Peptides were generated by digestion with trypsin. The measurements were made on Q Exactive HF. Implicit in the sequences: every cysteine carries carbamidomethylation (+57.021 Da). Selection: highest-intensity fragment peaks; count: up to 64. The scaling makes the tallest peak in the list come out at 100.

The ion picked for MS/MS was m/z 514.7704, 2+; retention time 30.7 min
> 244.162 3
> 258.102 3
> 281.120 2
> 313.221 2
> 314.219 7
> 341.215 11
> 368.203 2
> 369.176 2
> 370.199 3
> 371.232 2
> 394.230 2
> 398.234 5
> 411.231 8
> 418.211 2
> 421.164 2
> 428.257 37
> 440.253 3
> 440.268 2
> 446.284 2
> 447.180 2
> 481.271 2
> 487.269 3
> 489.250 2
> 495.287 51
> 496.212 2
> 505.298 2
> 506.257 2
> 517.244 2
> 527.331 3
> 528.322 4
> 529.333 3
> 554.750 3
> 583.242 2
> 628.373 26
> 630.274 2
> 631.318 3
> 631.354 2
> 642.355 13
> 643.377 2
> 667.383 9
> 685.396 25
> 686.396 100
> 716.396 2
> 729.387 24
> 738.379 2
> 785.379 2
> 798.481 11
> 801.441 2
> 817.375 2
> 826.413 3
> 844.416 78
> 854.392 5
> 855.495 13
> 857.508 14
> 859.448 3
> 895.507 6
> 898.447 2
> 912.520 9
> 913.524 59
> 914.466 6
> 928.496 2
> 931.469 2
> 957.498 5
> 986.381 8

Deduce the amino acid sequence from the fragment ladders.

Neutral precursor mass: 1027.526 Da, from m/z 514.7704 at charge 2+.

y ions, from the C-terminus, starting at water plus a proton (19.018):
y2 244.162: +225.144 = possibly K + P (order not shown)
y3 341.215: +97.053 = P
y4 398.234: +57.019 = G
y5 495.287: +97.053 = P
y6 642.355: +147.068 = F
y7 729.387: +87.032 = S
y8 844.416: +115.029 = D
y9 957.498: +113.082 = L/I
The whole peptide (MH+) lies 71.04 above the last y ion, matching A

So far the sequence reads ALDSFPGP[225.144], with masses in place of the unread parts. L stands for leucine or isoleucine, which have the same mass.

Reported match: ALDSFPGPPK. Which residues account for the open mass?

225.144 Da is PK, whose residues add up to 225.148.
The whole peptide comes to 1027.534 Da, against 1027.526 measured.

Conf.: firm, 99%
Annotated peaks: 244.162: y2, 341.215: y3, 398.234: y4, 495.287: y5, 642.355: y6, 729.387: y7, 844.416: y8, 957.498: y9, 785.379: b8, 826.413: y8-H2O, 369.176: b4-H2O, 506.257: precursor-NH3^2